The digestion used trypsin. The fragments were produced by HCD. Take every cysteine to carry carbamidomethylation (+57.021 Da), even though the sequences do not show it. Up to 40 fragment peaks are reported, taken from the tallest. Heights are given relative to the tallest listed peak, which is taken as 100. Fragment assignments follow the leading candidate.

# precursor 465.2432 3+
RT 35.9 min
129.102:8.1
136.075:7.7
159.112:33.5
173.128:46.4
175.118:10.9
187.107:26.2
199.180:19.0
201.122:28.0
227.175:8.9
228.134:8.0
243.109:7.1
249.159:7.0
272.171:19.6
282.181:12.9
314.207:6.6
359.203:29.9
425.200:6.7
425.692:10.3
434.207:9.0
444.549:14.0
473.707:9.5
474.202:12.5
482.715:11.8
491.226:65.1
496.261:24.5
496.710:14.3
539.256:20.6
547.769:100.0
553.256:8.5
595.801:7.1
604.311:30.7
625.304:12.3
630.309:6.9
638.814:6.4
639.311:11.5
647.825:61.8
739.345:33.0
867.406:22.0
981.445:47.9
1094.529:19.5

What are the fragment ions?
a2	159.112
SI-CO internal	173.128
y1	175.118
b2	187.107
IL-CO internal	199.180
SI internal	201.122
IL internal	227.175
LN internal	228.134
NQ internal	243.109
y2	272.171
b3-H2O	282.181
SIL internal	314.207
y3	359.203
y7-H2O²⁺	425.200
y7-NH3²⁺	425.692
y7²⁺	434.207
y8-NH3²⁺	482.715
y8²⁺	491.226
y4	496.261
y9-NH3²⁺	539.256
y9²⁺	547.769
y10-NH3²⁺	595.801
y10²⁺	604.311
y5	625.304
y11-NH3²⁺	639.311
y11²⁺	647.825
y6	739.345
y7	867.406
y8	981.445
y9	1094.529

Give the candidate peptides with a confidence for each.
VSILNQNEHSPR [near certain]

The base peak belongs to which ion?
The peak at m/z 547.769 is assigned to y9²⁺, which represents the last 9 residues (LNQNEHSPR), charge 2+.

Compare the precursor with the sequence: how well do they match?
Referenced to the computed m/z of 465.2443, the error is -2.3 ppm.

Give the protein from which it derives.
Protocadherin-16 (DCHS1, Q96JQ0), residues 1093 to 1104.